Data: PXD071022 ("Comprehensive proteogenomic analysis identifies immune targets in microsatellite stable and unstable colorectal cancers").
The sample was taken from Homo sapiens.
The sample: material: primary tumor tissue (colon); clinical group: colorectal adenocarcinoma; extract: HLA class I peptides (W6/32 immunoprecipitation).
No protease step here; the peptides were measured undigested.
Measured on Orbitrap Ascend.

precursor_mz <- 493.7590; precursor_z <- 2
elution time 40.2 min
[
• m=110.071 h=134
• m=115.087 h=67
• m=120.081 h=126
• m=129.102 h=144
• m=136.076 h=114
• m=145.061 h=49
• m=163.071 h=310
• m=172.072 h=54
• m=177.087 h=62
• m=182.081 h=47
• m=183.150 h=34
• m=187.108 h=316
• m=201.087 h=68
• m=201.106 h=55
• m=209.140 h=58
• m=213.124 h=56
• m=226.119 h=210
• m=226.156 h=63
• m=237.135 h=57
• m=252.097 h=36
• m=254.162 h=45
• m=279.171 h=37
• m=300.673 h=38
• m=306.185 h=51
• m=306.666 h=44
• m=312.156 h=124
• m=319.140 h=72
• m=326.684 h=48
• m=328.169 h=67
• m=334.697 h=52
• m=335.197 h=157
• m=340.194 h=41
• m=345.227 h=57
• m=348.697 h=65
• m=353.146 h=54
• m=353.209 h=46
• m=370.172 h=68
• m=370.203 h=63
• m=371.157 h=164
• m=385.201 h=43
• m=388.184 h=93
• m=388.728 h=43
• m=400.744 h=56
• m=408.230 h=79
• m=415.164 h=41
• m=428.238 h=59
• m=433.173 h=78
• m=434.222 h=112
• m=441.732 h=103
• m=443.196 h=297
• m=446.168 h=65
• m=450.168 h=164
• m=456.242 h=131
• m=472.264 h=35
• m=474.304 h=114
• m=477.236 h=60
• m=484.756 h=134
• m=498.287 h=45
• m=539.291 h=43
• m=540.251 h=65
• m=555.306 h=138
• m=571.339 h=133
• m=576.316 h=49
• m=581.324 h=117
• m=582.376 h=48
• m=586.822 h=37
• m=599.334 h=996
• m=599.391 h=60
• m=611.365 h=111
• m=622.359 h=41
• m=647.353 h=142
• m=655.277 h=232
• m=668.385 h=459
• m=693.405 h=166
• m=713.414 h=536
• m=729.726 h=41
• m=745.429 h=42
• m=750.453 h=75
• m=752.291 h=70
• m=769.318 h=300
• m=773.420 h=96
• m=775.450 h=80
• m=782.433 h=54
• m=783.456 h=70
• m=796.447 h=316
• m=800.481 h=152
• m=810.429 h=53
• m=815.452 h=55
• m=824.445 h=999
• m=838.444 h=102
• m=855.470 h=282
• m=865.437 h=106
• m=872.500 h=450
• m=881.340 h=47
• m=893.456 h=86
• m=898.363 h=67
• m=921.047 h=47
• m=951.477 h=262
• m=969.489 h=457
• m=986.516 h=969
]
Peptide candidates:
#1 MPRITPQSG (99%)
Mass error: +2.0 ppm | Explained intensity: 31% | Order not fixed by the main ion series: P2-R3
Interpreted peaks: [(145.061, "y2-H2O"), (163.071, "y2"), (201.106, "a2"), (348.697, "b6++"), (370.172, "y4-H2O"), (371.157, "y4-NH3"), (385.201, "b3"), (388.184, "y4"), (428.238, "y8++"), (456.242, "b8++"), (484.756, "prec-H2O++"), (498.287, "b4"), (571.339, "a5"), (581.324, "b5-H2O"), (599.334, "b5"), (693.405, "internal PRITPQ"), (796.447, "a7"), (824.445, "b7"), (838.444, "y8-NH3"), (855.470, "y8")]
Another precursor seems to contribute: MPVDPDNEA, 2+, precursor 494.21. Ions: b3 328.169, b4 443.196, b5 540.251, b6 655.277, b7 769.318, b8 898.363